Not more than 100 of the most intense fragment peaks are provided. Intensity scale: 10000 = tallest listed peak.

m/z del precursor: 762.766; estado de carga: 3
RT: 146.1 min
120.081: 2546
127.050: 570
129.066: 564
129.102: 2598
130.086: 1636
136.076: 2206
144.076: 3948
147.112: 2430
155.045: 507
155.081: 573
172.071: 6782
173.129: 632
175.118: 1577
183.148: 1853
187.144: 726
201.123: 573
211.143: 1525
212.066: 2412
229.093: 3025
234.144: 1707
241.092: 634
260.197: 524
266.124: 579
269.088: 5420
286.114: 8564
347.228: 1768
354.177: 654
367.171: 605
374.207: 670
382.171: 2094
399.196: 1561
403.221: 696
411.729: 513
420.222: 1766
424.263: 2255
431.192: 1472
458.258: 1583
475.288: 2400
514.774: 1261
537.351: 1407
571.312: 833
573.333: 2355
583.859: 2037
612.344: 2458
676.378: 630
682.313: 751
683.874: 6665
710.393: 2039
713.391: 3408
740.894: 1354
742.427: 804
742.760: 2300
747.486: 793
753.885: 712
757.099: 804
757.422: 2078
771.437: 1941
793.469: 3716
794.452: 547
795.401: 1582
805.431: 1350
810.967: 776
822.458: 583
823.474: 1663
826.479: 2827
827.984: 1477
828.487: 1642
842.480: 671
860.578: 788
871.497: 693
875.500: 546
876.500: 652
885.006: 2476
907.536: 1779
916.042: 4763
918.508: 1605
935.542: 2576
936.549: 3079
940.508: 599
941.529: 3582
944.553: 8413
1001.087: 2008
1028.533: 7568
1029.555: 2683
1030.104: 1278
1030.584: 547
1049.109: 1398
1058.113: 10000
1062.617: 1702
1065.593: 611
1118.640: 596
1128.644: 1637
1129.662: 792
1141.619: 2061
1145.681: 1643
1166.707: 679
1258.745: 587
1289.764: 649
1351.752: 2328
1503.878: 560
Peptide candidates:
- (carb)-QGGLGPIRIPLLSDLTHQISK: confident
Molecular formula: C101H172N30O30 | Theoretical neutral mass: 2285.2856 Da | Bond coverage: 17 of 20 | Protein: Peroxiredoxin-4 (PRDX4, Q13162) | Protein's organism: Homo sapiens
Peak labels:
129.102 y1-H2O
130.086 y1-NH3
144.076 a1
147.112 y1
155.081 internal-GP
172.071 b1
173.129 internal-LS-CO
183.148 internal-PI-CO
201.123 internal-LS
211.143 internal-PI
212.066 b2-NH3
229.093 b2
234.144 y2
266.124 internal-HQ
269.088 b3-NH3
286.114 b3
347.228 y3
367.171 internal-THQ
382.171 b4-NH3
399.196 b4
403.221 b8-NH3++
411.729 b8++
424.263 internal-GPIR
458.258 y4-NH3
475.288 y4
514.774 y9++
571.312 y10++
573.333 b11++
612.344 y5
676.378 y12++
713.391 y6
757.099 prec-NH3+++
805.431 b8-NH3
810.967 y14++
822.458 b8
826.479 y7
907.536 y16-NH3++
916.042 y16++
918.508 b9-NH3
935.542 b9
944.553 y17++
1001.087 y18++
1028.533 y9
1049.109 y20-H2O++
1058.113 y20++
1128.644 b11-NH3
1141.619 y10
1145.681 b11
1258.745 b12
1351.752 y12

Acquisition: Origin (species): Homo sapiens. Sample details: run type: fraction series; strain: HEK293; material: cells; dose: 1 mg peptide; fraction: 06. The proteins underwent trypsin digestion. Fragmentation method: HCD.